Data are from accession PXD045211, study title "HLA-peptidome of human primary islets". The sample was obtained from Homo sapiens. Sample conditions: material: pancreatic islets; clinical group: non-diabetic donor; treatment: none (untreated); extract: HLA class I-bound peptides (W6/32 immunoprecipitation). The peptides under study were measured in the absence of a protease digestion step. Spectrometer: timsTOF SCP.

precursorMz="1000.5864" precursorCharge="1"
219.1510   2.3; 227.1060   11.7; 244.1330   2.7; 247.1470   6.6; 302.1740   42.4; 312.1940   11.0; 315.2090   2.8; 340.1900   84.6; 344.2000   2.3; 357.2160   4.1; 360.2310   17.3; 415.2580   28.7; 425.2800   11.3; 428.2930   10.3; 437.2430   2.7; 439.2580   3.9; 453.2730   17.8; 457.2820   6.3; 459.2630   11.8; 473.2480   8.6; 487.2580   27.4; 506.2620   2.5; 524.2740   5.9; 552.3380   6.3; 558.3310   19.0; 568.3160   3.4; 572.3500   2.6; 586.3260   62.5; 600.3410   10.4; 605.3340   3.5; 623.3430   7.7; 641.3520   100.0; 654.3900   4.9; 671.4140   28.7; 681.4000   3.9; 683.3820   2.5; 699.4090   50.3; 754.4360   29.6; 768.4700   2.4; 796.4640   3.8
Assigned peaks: 302.1740 is y3 +PSV, 415.2580 is y4 +L, 641.3520 is y6 +PE, 754.4360 is y7 +L, 247.1470 is b2 +FV, 360.2310 is b3 +L, 457.2820 is b4 +P, 586.3260 is b5 +E, 699.4090 is b6 +L, 796.4640 is b7 +P, 623.3430 is y6-H2O, 568.3160 is b5-H2O, 681.4000 is b6-H2O, 219.1510 is a2, 558.3310 is a5, 671.4140 is a6, 768.4700 is a7, 227.1060 is internal PE, 340.1900 is internal LPE, 437.2430 is internal PELP, 439.2580 is internal VLPE, 453.2730 is internal LPEL, 524.2740 is internal PELPS
Ranked matches:
#1 FVLPELPSV, firm
Mods: none
Formula: C49H77N9O13
Theoretical neutral mass: 999.5641 Da
Error: +15.0 ppm
Share of listed intensity explained: 81%
Cleavages seen: 6 of 8
Organism: Homo sapiens